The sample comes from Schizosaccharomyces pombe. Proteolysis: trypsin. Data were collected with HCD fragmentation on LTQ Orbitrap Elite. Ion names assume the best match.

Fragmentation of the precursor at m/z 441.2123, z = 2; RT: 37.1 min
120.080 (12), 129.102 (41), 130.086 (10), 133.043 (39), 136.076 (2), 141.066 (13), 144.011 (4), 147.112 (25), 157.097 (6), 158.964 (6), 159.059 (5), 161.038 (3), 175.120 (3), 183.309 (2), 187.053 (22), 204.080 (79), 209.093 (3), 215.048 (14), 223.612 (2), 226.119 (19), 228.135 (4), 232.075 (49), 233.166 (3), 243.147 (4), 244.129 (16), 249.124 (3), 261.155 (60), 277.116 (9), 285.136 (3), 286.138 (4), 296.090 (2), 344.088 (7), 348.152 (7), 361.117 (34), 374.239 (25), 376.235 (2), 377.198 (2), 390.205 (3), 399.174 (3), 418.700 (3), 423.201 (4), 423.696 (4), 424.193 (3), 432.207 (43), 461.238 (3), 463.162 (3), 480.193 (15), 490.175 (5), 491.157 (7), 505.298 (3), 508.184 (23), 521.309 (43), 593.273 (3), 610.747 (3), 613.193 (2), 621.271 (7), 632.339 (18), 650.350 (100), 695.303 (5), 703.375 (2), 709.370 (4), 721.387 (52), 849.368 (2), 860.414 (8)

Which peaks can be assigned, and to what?
120.080 -> immonium F, 129.102 -> y1-H2O, 130.086 -> y1-NH3, 133.043 -> a1, 147.112 -> y1, 204.080 -> a2, 228.135 -> internal-IN, 232.075 -> b2, 243.147 -> y2-H2O, 244.129 -> y2-NH3, 249.124 -> internal-EF-CO, 261.155 -> y2, 277.116 -> internal-EF, 348.152 -> internal-AEF, 361.117 -> b3, 374.239 -> y3, 432.207 -> precursor-H2O^2, 461.238 -> internal-AEFI, 480.193 -> a4, 490.175 -> b4-H2O, 508.184 -> b4, 521.309 -> y4, 593.273 -> a5, 621.271 -> b5, 632.339 -> y5-H2O, 650.350 -> y5, 703.375 -> y6-H2O, 721.387 -> y6

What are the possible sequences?
C[Carbamidomethyl]AEFINK
Probability: 0.99

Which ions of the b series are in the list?
b2, b3, b4 and b5.

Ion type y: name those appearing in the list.
y1, y2, y3, y4, y5 and y6.

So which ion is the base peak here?
The peak at m/z 650.350 is the ion y5, which here means the last 5 residues (EFINK), charge 1+.

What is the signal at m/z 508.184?
The identity of the m/z 508.184 peak is b4: the first 4 residues (CAEF), charge 1+.